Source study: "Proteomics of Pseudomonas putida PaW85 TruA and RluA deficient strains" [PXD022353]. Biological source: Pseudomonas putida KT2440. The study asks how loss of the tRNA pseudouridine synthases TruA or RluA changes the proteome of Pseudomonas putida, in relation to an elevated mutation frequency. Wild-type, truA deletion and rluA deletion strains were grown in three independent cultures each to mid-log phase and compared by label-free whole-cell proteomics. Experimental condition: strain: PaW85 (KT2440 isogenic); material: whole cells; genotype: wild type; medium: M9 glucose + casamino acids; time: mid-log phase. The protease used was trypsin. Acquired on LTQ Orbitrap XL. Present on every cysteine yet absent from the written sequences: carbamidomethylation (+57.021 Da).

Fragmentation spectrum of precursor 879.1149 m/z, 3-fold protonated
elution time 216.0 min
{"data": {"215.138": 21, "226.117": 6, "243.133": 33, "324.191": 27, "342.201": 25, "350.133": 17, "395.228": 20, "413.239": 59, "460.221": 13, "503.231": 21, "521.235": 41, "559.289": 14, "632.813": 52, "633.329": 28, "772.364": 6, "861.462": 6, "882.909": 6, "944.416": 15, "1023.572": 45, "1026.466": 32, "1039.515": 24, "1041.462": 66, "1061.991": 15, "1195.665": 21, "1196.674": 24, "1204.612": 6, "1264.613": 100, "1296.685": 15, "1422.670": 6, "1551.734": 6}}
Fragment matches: 1039.515 y8, 1264.613 y10, 632.813 y10^2+, 1422.670 y12, 1551.734 y13, 882.909 y15^2+, 243.133 b2, 342.201 b3, 413.239 b4, 324.191 b3-H2O, 395.228 b4-H2O, 215.138 a2, 226.117 internal-PQ, 460.221 internal-PTFN, 559.289 internal-PTFNV
Potential peptides: {"ELVAIPTFNVEGTPQYENPEFLK": "90%"}
Calculated monoisotopic mass: 2634.3217 Da
Share of listed intensity explained: 54%
Backbone bonds with an ion: 8 of 22
Source protein: Dipeptidase (PP_0203, Q88RC9)
Location: 108-130
Neutral mass: 2634.323 Da